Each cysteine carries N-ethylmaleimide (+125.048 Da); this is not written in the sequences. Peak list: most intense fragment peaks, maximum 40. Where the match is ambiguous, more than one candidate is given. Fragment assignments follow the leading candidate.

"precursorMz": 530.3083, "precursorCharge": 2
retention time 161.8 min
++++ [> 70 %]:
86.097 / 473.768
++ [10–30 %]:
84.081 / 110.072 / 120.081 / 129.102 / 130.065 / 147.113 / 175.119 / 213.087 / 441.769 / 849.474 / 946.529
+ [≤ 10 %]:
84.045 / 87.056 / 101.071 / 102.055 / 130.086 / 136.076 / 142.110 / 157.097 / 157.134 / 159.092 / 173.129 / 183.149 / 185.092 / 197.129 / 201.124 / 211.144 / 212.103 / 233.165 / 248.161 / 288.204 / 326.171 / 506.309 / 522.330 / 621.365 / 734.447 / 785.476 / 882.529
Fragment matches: 84.08 -> immonium K-NH3 | 86.10 -> immonium L/I | 129.10 -> y1-H2O | 130.09 -> y1-NH3 | 147.11 -> y1 | 183.15 -> a2 | 185.09 -> internal PD-CO | 211.14 -> b2 | 213.09 -> internal PD | 248.16 -> y2 | 326.17 -> b3 | 441.77 -> y8-CH4SO^2+ | 473.77 -> y8^2+ | 621.37 -> y5 | 734.45 -> y6 | 785.48 -> y7-CH4SO | 849.47 -> y7 | 882.53 -> y8-CH4SO | 946.53 -> y8
Rank 1: IPDILM(+15.99)LTK (99%)
Molecular formula: C48H86N10O14S
Measured neutral mass: 1058.602 Da
Order taken from the database: L5-L7

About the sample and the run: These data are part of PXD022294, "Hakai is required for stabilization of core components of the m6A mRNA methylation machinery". Species of origin: Drosophila melanogaster. The sample was digested using trypsin. Note that the data were acquired on Q Exactive Plus with HCD fragmentation.